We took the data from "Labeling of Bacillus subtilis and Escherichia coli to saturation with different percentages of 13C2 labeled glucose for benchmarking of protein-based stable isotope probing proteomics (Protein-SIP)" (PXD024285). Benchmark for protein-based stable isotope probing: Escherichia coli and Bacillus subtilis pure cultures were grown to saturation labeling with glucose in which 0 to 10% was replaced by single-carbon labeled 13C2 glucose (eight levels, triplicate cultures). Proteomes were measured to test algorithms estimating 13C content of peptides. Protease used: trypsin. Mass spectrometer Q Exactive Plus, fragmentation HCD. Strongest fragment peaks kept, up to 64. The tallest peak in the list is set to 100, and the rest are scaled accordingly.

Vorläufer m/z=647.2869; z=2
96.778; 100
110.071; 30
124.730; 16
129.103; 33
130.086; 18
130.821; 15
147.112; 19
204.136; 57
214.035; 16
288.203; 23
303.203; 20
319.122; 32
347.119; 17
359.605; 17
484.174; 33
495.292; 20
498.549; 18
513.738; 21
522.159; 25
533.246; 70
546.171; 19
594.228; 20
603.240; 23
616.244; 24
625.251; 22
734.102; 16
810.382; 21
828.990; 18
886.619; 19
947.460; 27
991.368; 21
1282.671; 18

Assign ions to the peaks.
y1 147.112 | y2 204.136 | y3 303.203 | y8 947.460 | b2 347.119 | b3 484.174 | b7 991.368 | y1-H2O 129.103 | y1-NH3 130.086 | a2 319.122 | Imm-H 110.071

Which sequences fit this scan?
{"C(cam)WHYTQDVGK": 0.99}

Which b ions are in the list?
b2, b3 and b7.

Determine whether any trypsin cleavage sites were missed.
Missed sites: 0.

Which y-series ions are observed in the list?
y1, y2, y3 and y8.

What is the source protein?
Isoleucine--tRNA ligase (ileS, Q8XA49, Escherichia coli), residues 904 to 913.